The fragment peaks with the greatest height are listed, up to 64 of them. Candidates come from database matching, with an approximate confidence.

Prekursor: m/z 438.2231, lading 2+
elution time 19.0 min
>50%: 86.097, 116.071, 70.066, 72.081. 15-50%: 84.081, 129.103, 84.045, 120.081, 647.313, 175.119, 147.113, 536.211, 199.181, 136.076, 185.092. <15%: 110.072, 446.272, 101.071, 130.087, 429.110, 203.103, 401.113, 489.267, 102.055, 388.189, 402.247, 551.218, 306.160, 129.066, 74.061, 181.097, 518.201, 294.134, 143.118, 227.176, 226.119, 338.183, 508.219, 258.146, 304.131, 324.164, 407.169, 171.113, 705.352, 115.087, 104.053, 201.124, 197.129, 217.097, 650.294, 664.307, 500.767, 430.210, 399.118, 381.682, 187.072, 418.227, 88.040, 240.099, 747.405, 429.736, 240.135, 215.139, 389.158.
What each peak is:
| m/z | ion |
|---|---|
| 74.061 | immonium T |
| 86.097 | immonium L/I |
| 88.040 | immonium D |
| 110.072 | immonium H |
| 120.081 | immonium F |
| 175.119 | y(1) |
| 201.124 | a(2) |
| 324.164 | y(5)++ |
| 381.682 | y(6)++ |
| 647.313 | y(5) |
Call: LDSHTFR 45%
Observed mass: 874.432 Da

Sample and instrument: The sample derives from Mus musculus. Recorded for this sample: material: brain tryptic digest; dose: 100 ng peptide injected. The proteins had been digested by trypsin. Which instrument and fragmentation? Q Exactive and HCD.